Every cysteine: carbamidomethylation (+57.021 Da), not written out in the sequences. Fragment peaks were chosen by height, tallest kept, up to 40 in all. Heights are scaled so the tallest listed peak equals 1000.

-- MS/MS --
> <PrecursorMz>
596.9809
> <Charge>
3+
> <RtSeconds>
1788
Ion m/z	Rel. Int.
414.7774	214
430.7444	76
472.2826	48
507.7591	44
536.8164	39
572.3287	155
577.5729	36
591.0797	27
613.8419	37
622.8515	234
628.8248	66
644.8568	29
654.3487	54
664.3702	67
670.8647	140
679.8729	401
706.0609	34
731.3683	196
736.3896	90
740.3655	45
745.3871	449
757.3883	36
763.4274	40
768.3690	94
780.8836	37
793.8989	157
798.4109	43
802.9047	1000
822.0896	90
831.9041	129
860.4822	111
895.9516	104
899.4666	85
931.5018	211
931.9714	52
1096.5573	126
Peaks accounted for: 414.78 y7^2 | 472.28 y8^2 | 536.82 y9^2 | 572.33 y10^2 | 622.85 y11^2 | 679.87 y12^2 | 745.39 y13^2 | 802.90 y14^2 | 757.39 b14^2 | 613.84 y11-H2O^2 | 670.86 y12-H2O^2 | 736.39 y13-H2O^2 | 793.90 y14-H2O^2
Match: ALDMNTAEDAIVRLTR
Match probability: 99%
Modified residues: none
Formula: C74H129N23O26S
Theoretical neutral mass: 1787.9200 Da
Error: +0.5 ppm
Matched intensity: 63%
Bonds covered: 9 of 15
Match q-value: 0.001
Source protein: Thiamine thiazole synthase, chloroplastic (THI1, Q38814)
Residues: 259-274
Protein's organism: Arabidopsis thaliana

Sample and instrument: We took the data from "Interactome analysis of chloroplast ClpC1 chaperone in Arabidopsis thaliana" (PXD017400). The sample comes from Arabidopsis thaliana. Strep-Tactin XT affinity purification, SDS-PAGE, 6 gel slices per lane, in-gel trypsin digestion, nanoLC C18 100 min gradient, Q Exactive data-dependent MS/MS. Sample details: material: rosette leaf, StrepTactin affinity eluate. For digestion, trypsin was used. Acquired on Q Exactive.